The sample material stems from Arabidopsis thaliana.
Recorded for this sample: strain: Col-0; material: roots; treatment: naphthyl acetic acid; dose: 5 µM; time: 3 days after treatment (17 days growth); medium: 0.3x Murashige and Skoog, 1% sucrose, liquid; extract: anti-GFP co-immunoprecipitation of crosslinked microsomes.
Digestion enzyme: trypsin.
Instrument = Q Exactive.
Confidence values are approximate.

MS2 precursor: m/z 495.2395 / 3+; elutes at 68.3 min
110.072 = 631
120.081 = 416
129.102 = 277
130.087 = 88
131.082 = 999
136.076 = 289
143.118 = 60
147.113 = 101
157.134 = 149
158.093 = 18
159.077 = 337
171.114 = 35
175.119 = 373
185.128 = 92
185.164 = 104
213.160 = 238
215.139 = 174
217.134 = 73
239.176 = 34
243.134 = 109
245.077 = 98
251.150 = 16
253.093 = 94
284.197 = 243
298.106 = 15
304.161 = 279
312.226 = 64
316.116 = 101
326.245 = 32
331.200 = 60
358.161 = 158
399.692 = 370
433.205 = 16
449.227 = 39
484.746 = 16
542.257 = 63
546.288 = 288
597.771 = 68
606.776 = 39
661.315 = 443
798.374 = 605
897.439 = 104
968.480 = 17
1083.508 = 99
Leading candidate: SALEDAVHDLEER (very high, 99%)
PTMs: none | Chemical formula: C61H98N18O25 | Theoretical neutral mass: 1482.6951 Da | Mass error: +1.1 ppm | Explained intensity: 74% | Cleavages seen: 11 of 12 | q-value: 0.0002 | Measured neutral mass: 1482.697 Da | Residues the ladder does not order: S1-A2
Ion assignments: 110.072: imm H; 131.082: a2; 143.118: int AV-CO; 157.134: int AL-CO; 158.093: y1-NH3; 159.077: b2; 171.114: int AV; 175.119: y1; 185.128: int AL; 215.139: int LE-CO; 243.134: int LE; 245.077: int ED; 253.093: int HD; 298.106: int EDA-H2O; 304.161: y2; 316.116: int EDA; 358.161: int LED; 399.692: y6 2+; 433.205: y3; 449.227: y7 2+; 484.746: y8 2+; 542.257: y9 2+; 546.288: y4; 597.771: y10-H2O 2+; 606.776: y10 2+; 661.315: y5; 798.374: y6; 897.439: y7; 968.480: y8; 1083.508: y9